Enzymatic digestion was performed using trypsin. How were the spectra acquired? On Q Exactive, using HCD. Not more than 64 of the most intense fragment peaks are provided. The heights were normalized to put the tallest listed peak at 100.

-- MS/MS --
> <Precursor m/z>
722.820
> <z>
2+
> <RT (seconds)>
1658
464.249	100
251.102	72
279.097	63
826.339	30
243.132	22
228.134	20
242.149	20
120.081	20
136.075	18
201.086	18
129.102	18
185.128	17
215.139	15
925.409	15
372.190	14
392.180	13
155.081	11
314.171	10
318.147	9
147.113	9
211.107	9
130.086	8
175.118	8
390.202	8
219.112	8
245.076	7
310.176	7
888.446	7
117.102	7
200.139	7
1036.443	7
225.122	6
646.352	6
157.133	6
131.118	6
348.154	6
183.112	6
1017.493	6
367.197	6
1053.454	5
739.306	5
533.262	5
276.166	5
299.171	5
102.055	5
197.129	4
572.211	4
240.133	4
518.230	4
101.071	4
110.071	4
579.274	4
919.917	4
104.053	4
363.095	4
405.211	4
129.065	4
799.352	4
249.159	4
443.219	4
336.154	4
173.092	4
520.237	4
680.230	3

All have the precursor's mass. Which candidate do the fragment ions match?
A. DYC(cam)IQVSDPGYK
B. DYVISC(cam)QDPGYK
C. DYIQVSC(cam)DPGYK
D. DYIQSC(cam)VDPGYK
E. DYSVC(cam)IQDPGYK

(C)
Count the b and y ions that match: 6 for A, 6 for B, 12 for C, 10 for D and 6 for E.

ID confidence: 0.90
Peak identities: 101.071: Q immonium | 129.102: y(1)-H2O | 130.086: y(1)-NH3 | 136.075: Y immonium | 147.113: y(1) | 155.081: internal PG | 200.139: internal QV-CO | 228.134: internal QV | 242.149: internal IQ | 251.102: a(2) | 279.097: b(2) | 310.176: y(2) | 318.147: internal PGY | 363.095: internal SC(cam)D | 367.197: y(3) | 392.180: b(3) | 464.249: y(4) | 518.230: y(9)-H2O++ | 520.237: b(4) | 579.274: y(5) | 739.306: y(6) | 826.339: y(7) | 925.409: y(8) | 1036.443: y(9)-NH3 | 1053.454: y(9)
Apparently also in the isolation window: IAELENQLQETR/2 at m/z 722.37, with 175.118: y(1) | 185.128: b(2) | 276.166: y(2) | 314.171: b(3) | 405.211: y(3) | 646.352: y(5) | 888.446: y(7) | 1017.493: y(8)